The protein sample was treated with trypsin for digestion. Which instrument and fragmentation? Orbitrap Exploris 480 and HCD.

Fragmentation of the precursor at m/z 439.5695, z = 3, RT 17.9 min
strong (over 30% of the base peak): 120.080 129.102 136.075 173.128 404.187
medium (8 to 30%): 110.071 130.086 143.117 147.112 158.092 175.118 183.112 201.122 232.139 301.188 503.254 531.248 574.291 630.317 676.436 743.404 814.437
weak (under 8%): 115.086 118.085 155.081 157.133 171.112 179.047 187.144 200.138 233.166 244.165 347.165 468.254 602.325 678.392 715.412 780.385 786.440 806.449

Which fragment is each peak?
y1 = 175.118, y2 = 232.139, y3 = 347.165, y4 = 404.187, y5 = 503.254, y6 = 574.291, y8 = 786.440, b5 = 531.248, b6 = 630.317, b7 = 743.404, b8 = 814.437, y1-17 = 158.092, a6 = 602.325

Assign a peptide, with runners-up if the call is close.
STRGEVLAVGN[+0.9840]GR (near certain)

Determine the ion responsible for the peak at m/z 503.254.
m/z 503.254 is identified as y5, representing the last 5 residues (VGNGR), charge 1+.

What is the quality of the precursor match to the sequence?
Error +1.7 ppm vs. calculated m/z 439.5688.